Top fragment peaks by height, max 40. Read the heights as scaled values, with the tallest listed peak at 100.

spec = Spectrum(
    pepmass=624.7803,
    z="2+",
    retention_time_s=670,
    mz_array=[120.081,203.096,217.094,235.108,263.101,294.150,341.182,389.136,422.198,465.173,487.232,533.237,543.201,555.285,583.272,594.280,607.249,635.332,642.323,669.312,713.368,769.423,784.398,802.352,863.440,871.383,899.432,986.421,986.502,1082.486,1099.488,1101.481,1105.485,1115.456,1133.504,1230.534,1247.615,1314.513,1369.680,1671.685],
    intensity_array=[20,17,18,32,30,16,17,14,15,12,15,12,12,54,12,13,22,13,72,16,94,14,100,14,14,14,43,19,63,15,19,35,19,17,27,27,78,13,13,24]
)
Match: FDSDAASPRGEP, probability 99%
Calculated mass: 1247.5418 Da
Precursor mass error: +3.4 ppm
Backbone bonds with an ion: 8 of 11
Organism: Homo sapiens
Ions assigned: 555.29 = y(5), 642.32 = y(6), 713.37 = y(7), 784.40 = y(8), 899.43 = y(9), 986.42 = y(10), 1101.48 = y(11), 263.10 = b(2), 465.17 = b(4), 607.25 = b(6), 1133.50 = b(11), 1115.46 = b(11)-H2O, 235.11 = a(2), 1105.49 = a(11), 389.14 = int(DSDA), 120.08 = immonium F

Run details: The biological material was derived from Homo sapiens. The analysis was done without digesting the sample with a protease. Data acquired on TripleTOF 5600.